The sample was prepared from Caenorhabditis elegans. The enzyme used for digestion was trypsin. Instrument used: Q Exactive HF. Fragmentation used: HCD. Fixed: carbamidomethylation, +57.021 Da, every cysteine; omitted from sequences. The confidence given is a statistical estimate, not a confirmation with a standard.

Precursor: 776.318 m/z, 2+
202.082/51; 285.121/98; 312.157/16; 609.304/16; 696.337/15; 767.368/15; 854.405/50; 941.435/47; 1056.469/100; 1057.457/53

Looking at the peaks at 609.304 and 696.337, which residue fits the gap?
The distance between the peaks is 87.033, which fits the residue mass of serine (S), 87.032.

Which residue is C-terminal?
R, arginine.

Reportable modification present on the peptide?
Yes. Modification(s): phosphorylation on T3.

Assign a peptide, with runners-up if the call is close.
SNT[Phospho]IDSSASFAESR
Certainty: 0.90
Not ruled out: S[Phospho]NTIDSSASFAESR (prob. 0.10)
Too few site-determining ions to place the modification firmly.

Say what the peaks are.
y10+ at 1056.469, b3-H3PO4+ at 285.121, b2+ at 202.082, y8+ at 854.405, y9+ at 941.435, y5+ at 609.304, y6+ at 696.337, y7+ at 767.368

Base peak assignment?
For m/z 1056.469, the assignment is y10+: the last 10 residues (DSSASFAESR), charge 1+.

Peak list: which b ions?
b2.

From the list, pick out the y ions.
y5, y6, y7, y8, y9 and y10.

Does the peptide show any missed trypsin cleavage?
Missed sites: 0.